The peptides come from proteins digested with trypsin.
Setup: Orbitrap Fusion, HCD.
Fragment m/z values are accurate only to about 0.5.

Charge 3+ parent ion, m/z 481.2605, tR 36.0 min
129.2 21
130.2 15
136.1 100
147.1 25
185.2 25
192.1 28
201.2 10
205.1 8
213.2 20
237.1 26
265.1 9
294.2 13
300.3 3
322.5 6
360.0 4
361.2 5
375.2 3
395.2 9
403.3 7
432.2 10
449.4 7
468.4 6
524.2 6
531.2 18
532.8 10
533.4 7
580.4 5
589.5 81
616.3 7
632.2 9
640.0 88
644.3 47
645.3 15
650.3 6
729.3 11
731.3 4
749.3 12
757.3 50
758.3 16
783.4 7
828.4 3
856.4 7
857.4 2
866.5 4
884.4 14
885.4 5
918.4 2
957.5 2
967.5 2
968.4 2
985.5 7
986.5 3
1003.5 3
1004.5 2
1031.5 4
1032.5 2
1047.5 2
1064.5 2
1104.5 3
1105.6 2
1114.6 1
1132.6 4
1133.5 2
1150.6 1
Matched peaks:
y1: 147.1
y2: 294.2
y3: 395.2
y8++: 468.4
y9: 1064.5
y9++: 532.8
y10++: 589.5
y11++: 640.0
b2: 265.1
b8: 918.4
b9: 1047.5
y1-H2O: 129.2
y10-H2O++: 580.4
a2: 237.1
Imm-Y: 136.1
ID: YTLERVGVETFK - 99%
Mods: none
Elemental formula: C66H104N16O20
Calculated monoisotopic mass: 1440.7613 Da
Precursor mass error: -1.1 ppm
Bond coverage: 8 of 11
Observed mass: 1440.760 Da